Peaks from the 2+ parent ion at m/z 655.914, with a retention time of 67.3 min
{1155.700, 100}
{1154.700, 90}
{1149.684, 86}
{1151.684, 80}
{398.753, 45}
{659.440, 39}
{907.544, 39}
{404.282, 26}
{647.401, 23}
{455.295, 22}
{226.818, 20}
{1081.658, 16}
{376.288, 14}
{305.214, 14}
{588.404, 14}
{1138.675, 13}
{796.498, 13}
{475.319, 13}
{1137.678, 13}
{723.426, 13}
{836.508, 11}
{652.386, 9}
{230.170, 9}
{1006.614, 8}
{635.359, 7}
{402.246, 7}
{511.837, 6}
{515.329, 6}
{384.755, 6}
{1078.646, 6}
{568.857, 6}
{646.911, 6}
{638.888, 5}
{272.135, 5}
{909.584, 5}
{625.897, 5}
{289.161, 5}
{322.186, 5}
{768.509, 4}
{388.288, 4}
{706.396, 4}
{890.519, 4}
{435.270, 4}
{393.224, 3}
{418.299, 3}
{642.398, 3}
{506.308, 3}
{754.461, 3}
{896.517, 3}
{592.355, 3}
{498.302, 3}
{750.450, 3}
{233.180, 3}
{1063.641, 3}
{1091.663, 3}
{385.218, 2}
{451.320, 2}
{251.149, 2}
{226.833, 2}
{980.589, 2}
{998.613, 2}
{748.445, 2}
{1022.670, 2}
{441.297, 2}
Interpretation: [TMTpro]-VALAHLLNR, confident, 99%
Chemical formula: C53[13C]7H104N16[15N]2O14 | Monoisotopic mass: 1309.8155 Da | Backbone bonds with an ion: 8 of 8 | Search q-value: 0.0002 | Protein: ABC-type Dipeptide transport protein, periplasmic (dppA, Q6MQU9) | Position in protein: 305-313 | Protein's organism: Bdellovibrio bacteriovorus | Observed mass: 1309.813 Da
Peak identities: 272.14 = y(2)-NH3, 289.16 = y(2), 305.21 = whole tag, 322.19 = int. LAH, 376.29 = a(1), 385.22 = y(3)-NH3, 393.22 = int. ALAH, 398.75 = b(5) 2+, 402.25 = y(3), 404.28 = b(1), 435.27 = int. LAHL, 455.30 = b(6) 2+, 475.32 = b(2), 498.30 = y(4)-NH3, 511.84 = b(7) 2+, 515.33 = y(4), 568.86 = b(8) 2+, 588.40 = b(3), 635.36 = y(5)-NH3, 646.91 = parent-H2O 2+, 647.40 = parent-NH3 2+, 652.39 = y(5), 659.44 = b(4), 706.40 = y(6)-NH3, 723.43 = y(6), 768.51 = a(5), 796.50 = b(5), 836.51 = y(7), 890.52 = y(8)-NH3, 907.54 = y(8), 909.58 = b(6), 1022.67 = b(7)

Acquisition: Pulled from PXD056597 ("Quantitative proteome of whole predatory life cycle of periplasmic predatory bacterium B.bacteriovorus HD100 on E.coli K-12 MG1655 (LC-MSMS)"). Sample: Bdellovibrio bacteriovorus HD100. Peptides were produced with trypsin as the protease. Spectra were acquired on Orbitrap Fusion Lumos.